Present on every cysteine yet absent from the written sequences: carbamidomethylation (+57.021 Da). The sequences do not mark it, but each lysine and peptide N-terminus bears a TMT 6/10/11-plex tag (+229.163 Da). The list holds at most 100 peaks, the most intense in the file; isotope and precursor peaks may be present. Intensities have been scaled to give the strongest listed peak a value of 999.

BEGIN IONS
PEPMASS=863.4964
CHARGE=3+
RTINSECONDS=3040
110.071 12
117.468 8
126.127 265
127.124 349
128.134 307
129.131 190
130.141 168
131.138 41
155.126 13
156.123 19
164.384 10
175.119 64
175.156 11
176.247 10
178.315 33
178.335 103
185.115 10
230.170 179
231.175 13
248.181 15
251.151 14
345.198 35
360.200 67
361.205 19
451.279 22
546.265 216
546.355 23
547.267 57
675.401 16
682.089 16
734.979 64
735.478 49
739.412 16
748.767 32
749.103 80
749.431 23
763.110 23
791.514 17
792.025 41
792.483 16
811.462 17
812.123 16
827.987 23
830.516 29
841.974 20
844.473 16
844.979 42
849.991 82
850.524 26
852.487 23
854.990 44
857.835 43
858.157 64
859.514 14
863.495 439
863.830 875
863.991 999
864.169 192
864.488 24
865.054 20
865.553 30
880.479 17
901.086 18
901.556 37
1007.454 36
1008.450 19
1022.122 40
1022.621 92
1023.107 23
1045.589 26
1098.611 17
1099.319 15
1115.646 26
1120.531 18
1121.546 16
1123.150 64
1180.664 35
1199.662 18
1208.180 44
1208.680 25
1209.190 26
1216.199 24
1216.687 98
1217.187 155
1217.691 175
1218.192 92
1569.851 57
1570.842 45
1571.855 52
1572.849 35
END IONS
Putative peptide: DAGKAPLKIFAQDGEGQR (99%)
Modifications: only the fixed ones
Elemental formula: C106[13C]12H193N28[15N]3O33
Calculated monoisotopic mass: 2587.4691 Da
Explained intensity: 58%
Cleavages seen: 9 of 17
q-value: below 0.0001
Protein: Filamin-B (FLNB, O75369)
Stretches of unproven order: A2-K4, P6-L7, F10-D13, G14-E15, G16-Q17
Peak assignments: 863.830 = precursor^3+ M+1, 863.495 = precursor^3+, 127.124 = tag reporter, 128.134 = tag reporter, 126.127 = tag reporter, 546.265 = y5, 864.169 = precursor^3+ M+2, 129.131 = tag reporter, 230.170 = intact tag, 130.141 = tag reporter, 1022.621 = b13^2+ M+1, 749.103 = y17^3+ M+1, 360.200 = y3, 734.979 = b8^2+, 175.119 = y1, 547.267 = y5 M+1, 735.478 = b8^2+ M+1, 857.835 = precursor-NH3^3+, 131.138 = tag reporter, 1022.122 = b13^2+, 901.556 = b5, 1007.454 = y9, 345.198 = b1, 748.767 = y17^3+, 830.516 = b4, 749.431 = y17^3+ M+2, 451.279 = b5^2+, 361.205 = y3 M+1, 1008.450 = y9 M+1, 1120.531 = y10, 791.514 = b9^2+, 844.473 = y13^2+, 739.412 = y11^2+, 231.175 = intact tag M+1

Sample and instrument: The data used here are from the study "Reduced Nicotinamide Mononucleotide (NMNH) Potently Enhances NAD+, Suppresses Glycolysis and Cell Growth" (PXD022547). The sample originates from Homo sapiens. The sample: material: cultured cells. Protease used: trypsin. The peptide ions were fragmented by HCD; the mass spectrometer was Orbitrap Fusion Lumos.